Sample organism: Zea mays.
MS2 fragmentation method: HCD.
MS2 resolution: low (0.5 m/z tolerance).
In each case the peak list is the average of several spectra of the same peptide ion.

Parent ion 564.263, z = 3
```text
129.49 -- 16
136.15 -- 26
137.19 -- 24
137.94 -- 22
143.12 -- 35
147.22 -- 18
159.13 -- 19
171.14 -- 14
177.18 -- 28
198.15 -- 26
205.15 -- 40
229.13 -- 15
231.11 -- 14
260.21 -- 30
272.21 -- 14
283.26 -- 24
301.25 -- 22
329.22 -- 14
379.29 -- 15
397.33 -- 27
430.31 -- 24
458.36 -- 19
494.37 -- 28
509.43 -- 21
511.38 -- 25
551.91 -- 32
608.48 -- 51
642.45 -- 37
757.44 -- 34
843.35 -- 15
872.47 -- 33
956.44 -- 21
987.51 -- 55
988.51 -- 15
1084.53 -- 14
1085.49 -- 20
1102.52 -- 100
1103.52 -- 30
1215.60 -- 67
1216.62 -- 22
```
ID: FGTGILDDDDMNHLK, very high, 99%
Mods: none; Molecular formula: C72H111N19O26S; Bonds covered: 11 of 14; Protein match: DNA-directed RNA polymerase subunit beta (rpoB, P16023); Protein positions: 296-310; Species: Zea mays
Identified fragments: 147.22 (y1+), 260.21 (y2+), 397.33 (y3+), 511.38 (y4+), 642.45 (y5+), 757.44 (y6+), 872.47 (y7+), 987.51 (y8+), 1102.52 (y9+), 551.91 (y9++), 1215.60 (y10+), 608.48 (y10++), 205.15 (b2+), 1084.53 (y9-H2O+), 1085.49 (y9-NH3+), 458.36 (b5-H2O+), 177.18 (a2+), 379.29 (y3-H2O+ or y6++), 494.37 (y8++ or y4-NH3+), 988.51 (y8+ isotope), 1103.52 (y9+ isotope), 1216.62 (y10+ isotope)